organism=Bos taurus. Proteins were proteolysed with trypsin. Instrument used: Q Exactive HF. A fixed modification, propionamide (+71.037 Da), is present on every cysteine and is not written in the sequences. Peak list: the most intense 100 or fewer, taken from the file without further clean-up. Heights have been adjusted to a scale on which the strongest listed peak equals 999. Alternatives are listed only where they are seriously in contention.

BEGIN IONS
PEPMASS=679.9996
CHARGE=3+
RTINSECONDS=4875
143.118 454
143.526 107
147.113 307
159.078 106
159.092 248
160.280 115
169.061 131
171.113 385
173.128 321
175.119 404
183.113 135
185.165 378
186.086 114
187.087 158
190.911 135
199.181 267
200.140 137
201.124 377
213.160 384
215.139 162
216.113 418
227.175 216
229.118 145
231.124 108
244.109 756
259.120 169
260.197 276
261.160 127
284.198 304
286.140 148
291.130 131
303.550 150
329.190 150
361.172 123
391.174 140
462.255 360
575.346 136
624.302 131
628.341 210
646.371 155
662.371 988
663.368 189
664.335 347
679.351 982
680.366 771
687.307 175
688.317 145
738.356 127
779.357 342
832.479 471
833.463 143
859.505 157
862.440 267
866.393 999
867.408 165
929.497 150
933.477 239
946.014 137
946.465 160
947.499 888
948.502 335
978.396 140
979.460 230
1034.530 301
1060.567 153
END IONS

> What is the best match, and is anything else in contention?
GWFDSEGQALDGISISDLK
Probability correct: 99%

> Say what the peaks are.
{"147.113": "y(1)", "159.092": "immonium W", "216.113": "a(2)", "244.109": "b(2)", "260.197": "y(2)", "286.140": "int(LDG)", "391.174": "b(3)", "462.255": "y(4)", "575.346": "y(5)", "662.371": "y(6)", "663.368": "y(6) iso1", "832.479": "y(8)", "929.497": "y(9)-H2O", "947.499": "y(9)", "948.502": "y(9) iso1", "978.396": "b(9)"}

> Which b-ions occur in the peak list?
b2, b3 and b9.